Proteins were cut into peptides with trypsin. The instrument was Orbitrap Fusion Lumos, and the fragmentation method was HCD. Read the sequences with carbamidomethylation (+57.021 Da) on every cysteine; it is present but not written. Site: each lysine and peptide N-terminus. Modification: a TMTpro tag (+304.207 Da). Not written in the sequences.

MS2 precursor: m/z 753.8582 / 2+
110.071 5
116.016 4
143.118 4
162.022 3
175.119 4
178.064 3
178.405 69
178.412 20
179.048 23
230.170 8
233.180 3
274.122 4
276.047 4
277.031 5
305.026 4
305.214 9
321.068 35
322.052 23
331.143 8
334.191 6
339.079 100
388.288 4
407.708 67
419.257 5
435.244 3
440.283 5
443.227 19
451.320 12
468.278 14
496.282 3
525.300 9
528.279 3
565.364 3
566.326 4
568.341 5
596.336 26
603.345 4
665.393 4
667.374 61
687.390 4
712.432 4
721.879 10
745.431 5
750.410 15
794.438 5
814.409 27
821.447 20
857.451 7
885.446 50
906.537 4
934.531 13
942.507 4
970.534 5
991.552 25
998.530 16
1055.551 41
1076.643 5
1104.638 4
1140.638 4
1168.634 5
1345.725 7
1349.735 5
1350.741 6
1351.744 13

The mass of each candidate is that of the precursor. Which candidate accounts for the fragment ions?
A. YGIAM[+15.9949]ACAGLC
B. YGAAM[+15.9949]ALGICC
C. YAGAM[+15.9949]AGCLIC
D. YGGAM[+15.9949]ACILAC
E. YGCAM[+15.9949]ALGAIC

The answer is B. How many b and y ions does each candidate match? 3 for A, 11 for B, 6 for C, 3 for D and 3 for E.

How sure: confident
Marked peaks:
y1: 179.05
internal-IC: 274.12
tag ion: 305.21
y2-H2O: 321.07
internal-GIC: 331.14
y2: 339.08
a1: 440.28
b1: 468.28
b2: 525.30
a3: 568.34
b3: 596.34
b4: 667.37
b5-CH4SO: 750.41
b5: 814.41
b6-CH4SO: 821.45
a6: 857.45
b6: 885.45
b7-CH4SO: 934.53
a7: 970.53
b8-CH4SO: 991.55
b7: 998.53
b8: 1055.55
b9-CH4SO: 1104.64
a9: 1140.64
b9: 1168.63